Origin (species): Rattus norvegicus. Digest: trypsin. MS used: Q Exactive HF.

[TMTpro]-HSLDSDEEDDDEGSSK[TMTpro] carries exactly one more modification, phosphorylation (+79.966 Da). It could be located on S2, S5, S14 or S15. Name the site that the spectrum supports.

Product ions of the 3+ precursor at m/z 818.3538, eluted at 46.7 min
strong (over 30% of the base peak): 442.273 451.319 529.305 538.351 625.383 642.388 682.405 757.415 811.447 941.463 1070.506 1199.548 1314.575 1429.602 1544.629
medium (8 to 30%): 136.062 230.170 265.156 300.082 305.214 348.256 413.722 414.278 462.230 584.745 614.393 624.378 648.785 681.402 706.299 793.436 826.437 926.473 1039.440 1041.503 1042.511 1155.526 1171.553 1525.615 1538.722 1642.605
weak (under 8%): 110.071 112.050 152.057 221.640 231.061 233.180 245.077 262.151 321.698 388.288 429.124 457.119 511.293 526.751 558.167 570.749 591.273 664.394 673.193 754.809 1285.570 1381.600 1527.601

The modification is assigned to S5: [TMTpro]-HSLDS[Phospho]DEEDDDEGSSK[TMTpro]. ion(s): b2 at 529.305, b3 at 642.388 and b4 at 757.415 | fits: S5 | does not fit: S2. The signal assigned to y3 at 625.383, y4 at 682.405 and y5 at 811.447 is compatible with S5 and not with S14. Checked against y2 at 538.351, y3 at 625.383 and y4 at 682.405: S5 fits, no fit for S15.

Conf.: firm, 99%
Interpreted peaks:
941.463  b6-98
682.405  y4
1070.506  b7-98
538.351  y2
1544.629  b11-98
757.415  b4
442.273  b1
451.319  y1
625.383  y3
529.305  b2
1314.575  b9-98
1199.548  b8-98
642.388  b3
1429.602  b10-98
811.447  y5
1039.440  b6
926.473  y6
1042.511  y7 isotope
1041.503  y7
793.436  y5-18
414.278  a1
305.214  whole tag
624.378  b3-18
265.156  b2^2+
584.745  b7^2+
413.722  b5-98^2+
1642.605  b11
826.437  b5-98
614.393  a3
231.061  internal DD
664.394  y4-18
221.640  b1^2+
245.077  internal DE
321.698  b3^2+
1285.570  y9
110.071  Imm-H
511.293  b2-18